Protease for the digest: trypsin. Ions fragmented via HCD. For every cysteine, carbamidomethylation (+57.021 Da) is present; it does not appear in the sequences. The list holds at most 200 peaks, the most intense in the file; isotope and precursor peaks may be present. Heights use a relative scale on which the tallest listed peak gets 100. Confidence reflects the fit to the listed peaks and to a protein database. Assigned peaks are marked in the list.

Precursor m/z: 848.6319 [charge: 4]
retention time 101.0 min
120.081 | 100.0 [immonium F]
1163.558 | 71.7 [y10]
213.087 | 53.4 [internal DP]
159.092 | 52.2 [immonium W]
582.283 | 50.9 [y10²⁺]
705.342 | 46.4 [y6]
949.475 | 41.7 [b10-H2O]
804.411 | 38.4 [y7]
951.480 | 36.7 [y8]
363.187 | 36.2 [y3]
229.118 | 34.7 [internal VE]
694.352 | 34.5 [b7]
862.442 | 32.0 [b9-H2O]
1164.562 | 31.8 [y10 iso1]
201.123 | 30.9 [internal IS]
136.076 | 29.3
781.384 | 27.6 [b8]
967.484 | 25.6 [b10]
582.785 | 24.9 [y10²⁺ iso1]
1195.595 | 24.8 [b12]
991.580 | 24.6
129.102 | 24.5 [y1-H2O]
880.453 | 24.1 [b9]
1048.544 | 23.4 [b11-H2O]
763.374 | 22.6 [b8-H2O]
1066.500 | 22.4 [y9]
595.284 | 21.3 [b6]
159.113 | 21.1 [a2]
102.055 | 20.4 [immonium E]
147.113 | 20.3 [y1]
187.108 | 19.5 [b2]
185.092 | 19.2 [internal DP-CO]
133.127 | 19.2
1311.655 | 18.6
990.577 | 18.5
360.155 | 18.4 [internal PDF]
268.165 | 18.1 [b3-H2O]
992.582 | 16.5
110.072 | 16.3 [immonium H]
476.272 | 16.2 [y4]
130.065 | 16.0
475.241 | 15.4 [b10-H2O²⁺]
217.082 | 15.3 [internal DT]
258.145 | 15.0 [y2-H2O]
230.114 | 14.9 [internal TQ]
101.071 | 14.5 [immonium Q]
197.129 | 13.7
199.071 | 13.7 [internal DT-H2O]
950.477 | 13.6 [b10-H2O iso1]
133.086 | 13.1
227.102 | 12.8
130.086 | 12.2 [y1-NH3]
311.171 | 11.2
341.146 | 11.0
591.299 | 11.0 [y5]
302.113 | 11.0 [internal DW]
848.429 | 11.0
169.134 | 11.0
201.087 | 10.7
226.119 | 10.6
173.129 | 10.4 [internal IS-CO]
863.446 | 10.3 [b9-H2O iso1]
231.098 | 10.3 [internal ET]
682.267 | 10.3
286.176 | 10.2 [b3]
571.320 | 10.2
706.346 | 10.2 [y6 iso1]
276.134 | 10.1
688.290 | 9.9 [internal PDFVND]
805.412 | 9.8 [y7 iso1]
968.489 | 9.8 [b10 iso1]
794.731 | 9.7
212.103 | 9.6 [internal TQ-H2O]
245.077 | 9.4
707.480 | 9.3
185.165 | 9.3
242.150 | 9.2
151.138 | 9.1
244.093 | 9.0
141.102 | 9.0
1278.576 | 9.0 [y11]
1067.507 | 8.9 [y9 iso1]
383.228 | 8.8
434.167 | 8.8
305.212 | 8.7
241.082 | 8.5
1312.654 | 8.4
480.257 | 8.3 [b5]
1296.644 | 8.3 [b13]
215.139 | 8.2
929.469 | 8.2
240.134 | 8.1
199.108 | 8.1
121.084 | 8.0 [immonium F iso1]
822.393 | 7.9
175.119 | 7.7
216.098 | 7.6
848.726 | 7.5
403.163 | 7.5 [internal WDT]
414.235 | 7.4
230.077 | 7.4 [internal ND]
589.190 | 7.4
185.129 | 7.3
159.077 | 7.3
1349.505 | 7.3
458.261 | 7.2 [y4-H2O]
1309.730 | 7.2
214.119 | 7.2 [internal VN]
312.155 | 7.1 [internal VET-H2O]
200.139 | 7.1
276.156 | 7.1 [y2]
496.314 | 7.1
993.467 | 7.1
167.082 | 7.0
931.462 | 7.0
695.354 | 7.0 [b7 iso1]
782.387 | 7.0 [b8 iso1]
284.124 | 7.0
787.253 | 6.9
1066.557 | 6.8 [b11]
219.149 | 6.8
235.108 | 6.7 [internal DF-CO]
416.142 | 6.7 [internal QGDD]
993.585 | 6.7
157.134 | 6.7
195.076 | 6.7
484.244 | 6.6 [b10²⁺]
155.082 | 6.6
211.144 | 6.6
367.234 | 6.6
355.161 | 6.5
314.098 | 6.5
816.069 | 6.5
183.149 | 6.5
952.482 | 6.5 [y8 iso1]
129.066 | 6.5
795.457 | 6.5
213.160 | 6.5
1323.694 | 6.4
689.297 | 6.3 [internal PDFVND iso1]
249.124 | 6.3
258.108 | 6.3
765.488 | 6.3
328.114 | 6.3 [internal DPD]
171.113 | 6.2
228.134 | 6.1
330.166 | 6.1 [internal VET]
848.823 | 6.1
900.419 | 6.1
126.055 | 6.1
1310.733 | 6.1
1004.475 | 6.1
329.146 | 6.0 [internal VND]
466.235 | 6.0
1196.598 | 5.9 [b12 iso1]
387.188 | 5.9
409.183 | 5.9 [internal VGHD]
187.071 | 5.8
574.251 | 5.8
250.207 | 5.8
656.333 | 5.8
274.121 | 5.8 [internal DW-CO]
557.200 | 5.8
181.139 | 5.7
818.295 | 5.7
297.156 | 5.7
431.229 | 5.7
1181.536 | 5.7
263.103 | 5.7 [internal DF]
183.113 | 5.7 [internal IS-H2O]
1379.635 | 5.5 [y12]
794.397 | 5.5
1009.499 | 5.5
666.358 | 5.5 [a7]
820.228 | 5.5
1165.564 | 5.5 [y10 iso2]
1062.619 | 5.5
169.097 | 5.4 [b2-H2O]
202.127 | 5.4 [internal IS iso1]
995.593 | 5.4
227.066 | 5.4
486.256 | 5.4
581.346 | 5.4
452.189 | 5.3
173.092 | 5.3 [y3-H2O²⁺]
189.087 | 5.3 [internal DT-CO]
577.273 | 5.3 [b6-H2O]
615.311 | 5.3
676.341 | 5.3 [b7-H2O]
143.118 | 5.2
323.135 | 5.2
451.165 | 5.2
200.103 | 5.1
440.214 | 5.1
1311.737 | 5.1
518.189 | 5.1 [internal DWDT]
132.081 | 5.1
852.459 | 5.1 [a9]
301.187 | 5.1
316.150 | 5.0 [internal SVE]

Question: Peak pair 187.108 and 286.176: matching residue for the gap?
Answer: Between the peaks lies a gap of 99.068, matching valine (V), for which the residue mass is 99.068.

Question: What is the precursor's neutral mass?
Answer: M = (m/z − 1.00728) × 4 = 3390.498 Da.

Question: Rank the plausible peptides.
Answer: SVVGHDVSVSVETQGDDWDTDPDFVNDISEK
Match confidence: firm, 99%

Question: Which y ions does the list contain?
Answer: y1, y2, y3, y4, y5, y6, y7, y8, y9, y10, y11 and y12.

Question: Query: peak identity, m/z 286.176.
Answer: The ion observed at m/z 286.176 is b3. It represents the first 3 residues (SVV), charge 1+.